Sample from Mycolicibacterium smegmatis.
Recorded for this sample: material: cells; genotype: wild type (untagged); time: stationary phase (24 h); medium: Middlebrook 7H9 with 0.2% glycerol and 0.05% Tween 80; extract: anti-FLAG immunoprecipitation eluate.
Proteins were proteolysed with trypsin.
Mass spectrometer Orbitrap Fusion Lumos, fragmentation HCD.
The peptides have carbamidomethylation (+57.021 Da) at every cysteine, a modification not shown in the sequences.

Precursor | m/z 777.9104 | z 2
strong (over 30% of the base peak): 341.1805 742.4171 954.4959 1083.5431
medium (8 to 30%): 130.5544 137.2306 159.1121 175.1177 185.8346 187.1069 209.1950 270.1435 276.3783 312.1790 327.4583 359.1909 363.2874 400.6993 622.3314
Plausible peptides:
* SVTAIEPDPQTLQR (prob. 90%)
PTMs: none; Chemical formula: C66H111N19O24; Error: +0.8 ppm; Matched intensity: 75%; Cleavages seen: 6 of 13; Source protein: SAM-dependent methyltransferase (MSMEI_4591, I7G5V2); Position in protein: 48-61; Species: Mycolicibacterium smegmatis; Precursor neutral mass: 1553.806 Da
Explained peaks:
mz,ion
159.1121,a(2)+
175.1177,y(1)+
187.1069,b(2)+
270.1435,b(3)-H2O+
341.1805,b(4)-H2O+
359.1909,b(4)+
742.4171,y(6)+
954.4959,y(8)+
1083.5431,y(9)+